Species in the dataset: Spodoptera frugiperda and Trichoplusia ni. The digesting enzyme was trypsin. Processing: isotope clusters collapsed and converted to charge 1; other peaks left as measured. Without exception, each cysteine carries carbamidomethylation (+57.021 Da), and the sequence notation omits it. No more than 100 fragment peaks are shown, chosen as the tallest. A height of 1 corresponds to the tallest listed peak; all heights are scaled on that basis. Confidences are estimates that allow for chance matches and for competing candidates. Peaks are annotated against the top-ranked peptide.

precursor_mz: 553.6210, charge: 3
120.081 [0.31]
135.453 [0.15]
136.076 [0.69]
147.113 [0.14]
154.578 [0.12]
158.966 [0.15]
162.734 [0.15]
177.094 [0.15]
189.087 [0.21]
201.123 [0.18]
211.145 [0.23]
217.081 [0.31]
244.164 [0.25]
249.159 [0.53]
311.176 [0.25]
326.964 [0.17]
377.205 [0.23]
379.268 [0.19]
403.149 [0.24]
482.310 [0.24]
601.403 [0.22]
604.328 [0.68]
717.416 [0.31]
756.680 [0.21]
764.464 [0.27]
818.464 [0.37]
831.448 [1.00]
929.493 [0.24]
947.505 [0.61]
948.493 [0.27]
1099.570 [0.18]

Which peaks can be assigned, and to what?
147.113 y1 +K
377.205 y3 +TE
604.328 y5 +NL
717.416 y6 +L
818.464 y7 +T
947.505 y8 +E
217.081 b2 +SE
403.149 b4 +AD
929.493 y8-H2O
189.087 a2

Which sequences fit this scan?
SEADVPLETLNLTEK (prob. 99%)

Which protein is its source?
SFRICE_003120 (SFRICE_003120, A0A2H1V3M8, Spodoptera frugiperda), residues 897 to 911; number of other genes with the same peptide: 2.